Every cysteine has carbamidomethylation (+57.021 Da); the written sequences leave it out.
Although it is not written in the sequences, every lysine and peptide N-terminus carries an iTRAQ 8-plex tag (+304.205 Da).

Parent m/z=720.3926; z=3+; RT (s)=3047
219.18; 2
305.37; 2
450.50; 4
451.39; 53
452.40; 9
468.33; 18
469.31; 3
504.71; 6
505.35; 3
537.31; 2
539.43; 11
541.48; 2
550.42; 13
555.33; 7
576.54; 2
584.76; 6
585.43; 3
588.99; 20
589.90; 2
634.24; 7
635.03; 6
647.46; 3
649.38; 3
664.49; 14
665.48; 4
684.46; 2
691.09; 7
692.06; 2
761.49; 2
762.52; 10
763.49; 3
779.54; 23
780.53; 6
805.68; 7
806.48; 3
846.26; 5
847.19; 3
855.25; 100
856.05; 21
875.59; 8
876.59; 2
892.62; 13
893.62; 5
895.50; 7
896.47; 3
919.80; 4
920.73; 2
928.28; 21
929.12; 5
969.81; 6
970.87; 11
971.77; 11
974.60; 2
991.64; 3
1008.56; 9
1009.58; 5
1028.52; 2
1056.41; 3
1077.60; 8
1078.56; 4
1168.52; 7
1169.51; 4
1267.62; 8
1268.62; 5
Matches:
#1 YSPDQLCVLDNVK, 99%
Formula: C81[13C]14H155N23[15N]2O29S
Calculated monoisotopic mass: 2158.1554 Da
Error: +0.3 ppm
Matched intensity: 64%
Precursor neutral mass: 2158.156 Da
Residues whose order the peaks leave open: P3-Q5
Fragment annotation: 855.25: b12++; 451.39: y1; 779.54: y4; 468.33: b1; 664.49: y3; 550.42: y2; 892.62: y5; 762.52: y4-NH3; 1008.56: b6; 452.40: y1 M+1; 1267.62: b8; 875.59: y5-NH3; 555.33: b2; 895.50: b5; 1168.52: b7; 691.09: b9++; 780.53: y4 M+1; 893.62: y5 M+1; 1009.58: b6 M+1; 1268.62: b8 M+1; 665.48: y3 M+1; 1169.51: b7 M+1; 896.47: b5 M+1; 469.31: b1 M+1; 991.64: y6; 763.49: y4-NH3 M+1; 647.46: y3-NH3; 876.59: y5-NH3 M+1; 537.31: b2-H2O; 974.60: y6-NH3; 761.49: y4-H2O

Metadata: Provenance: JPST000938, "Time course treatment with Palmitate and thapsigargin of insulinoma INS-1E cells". In terms of species, the sample is from Rattus rattus. Sample conditions: material: INS-1E insulinoma cells; strain: INS-1E. Proteins were digested with trypsin. The peptide ions were fragmented by CID; the mass spectrometer was LTQ Orbitrap Velos. Fragments were measured at unit resolution, so match them within 0.5 m/z.